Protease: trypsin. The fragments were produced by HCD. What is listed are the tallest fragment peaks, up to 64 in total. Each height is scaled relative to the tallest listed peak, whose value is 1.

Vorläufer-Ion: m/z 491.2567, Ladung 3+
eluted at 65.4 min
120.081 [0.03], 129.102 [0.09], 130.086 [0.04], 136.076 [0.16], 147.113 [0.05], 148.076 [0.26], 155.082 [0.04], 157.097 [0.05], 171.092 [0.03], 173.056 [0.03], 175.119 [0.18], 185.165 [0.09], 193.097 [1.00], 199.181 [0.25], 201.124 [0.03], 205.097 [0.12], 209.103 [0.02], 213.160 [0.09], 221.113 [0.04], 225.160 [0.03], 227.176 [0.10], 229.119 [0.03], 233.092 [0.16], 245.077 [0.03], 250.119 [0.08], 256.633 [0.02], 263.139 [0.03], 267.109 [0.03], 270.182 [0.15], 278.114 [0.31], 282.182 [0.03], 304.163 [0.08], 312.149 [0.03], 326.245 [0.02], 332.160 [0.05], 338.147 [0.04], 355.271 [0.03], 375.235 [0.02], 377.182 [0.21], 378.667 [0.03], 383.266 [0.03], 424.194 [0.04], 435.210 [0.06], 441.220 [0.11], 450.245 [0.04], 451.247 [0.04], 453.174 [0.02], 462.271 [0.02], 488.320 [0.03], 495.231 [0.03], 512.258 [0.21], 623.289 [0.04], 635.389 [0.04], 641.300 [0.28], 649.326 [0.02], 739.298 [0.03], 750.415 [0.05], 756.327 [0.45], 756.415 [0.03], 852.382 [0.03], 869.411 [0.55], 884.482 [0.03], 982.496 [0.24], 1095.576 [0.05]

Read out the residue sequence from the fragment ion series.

With a charge of 3+, the precursor at m/z 491.2567 amounts to 1470.748 Da as a neutral molecule.

Start at 19.018 (water plus a proton) and follow the y series from the C-terminus:
y1 175.119: +156.101 = R
y2 304.163: +129.044 = E
y3 441.220: +137.057 = H
y4 512.258: +71.038 = A
y5 641.300: +129.042 = E
y6 756.327: +115.027 = D
y7 869.411: +113.084 = L/I
y8 982.496: +113.085 = L/I
y9 1095.576: +113.080 = L/I
Whole peptide (MH+) minus the last y ion: 376.18 = residues not identified by this step

b ions in order from the N-terminus, measured from a proton (1.007):
b2 278.114: +277.107 = a gap consistent with N + Y
b3 377.182: +99.068 = V

Together the steps give [gap 277.107]VLLLDEAHER, with each open stretch written as its mass. Each L may be isoleucine.

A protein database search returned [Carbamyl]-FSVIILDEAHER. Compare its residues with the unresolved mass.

277.107 = [Carbamyl]-FS (calculated 277.106)
The peptide's calculated mass is 1470.747 Da.

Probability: 99%
Ion assignments:
m/z 120.081: imm F
m/z 175.119: y1
m/z 185.165: int(VI-CO)
m/z 199.181: int(II-CO)
m/z 201.124: int(LD-CO)
m/z 209.103: int(AH)
m/z 213.160: int(VI)
m/z 221.113: y3++
m/z 227.176: int(II)
m/z 229.119: int(LD)
m/z 245.077: int(DE)
m/z 250.119: a2
m/z 256.633: y4++
m/z 267.109: int(HE)
m/z 278.114: b2
m/z 304.163: y2
m/z 312.149: y5-H2O++
m/z 326.245: int(VII)
m/z 338.147: int(EAH)
m/z 377.182: b3
m/z 378.667: y6++
m/z 424.194: y3-NH3
m/z 435.210: y7++
m/z 441.220: y3
m/z 453.174: int(DEAH)
m/z 495.231: y4-NH3
m/z 512.258: y4
m/z 623.289: y5-H2O
m/z 641.300: y5
m/z 649.326: b11++
m/z 739.298: y6-NH3
m/z 756.327: y6
m/z 852.382: y7-NH3
m/z 869.411: y7
m/z 982.496: y8
m/z 1095.576: y9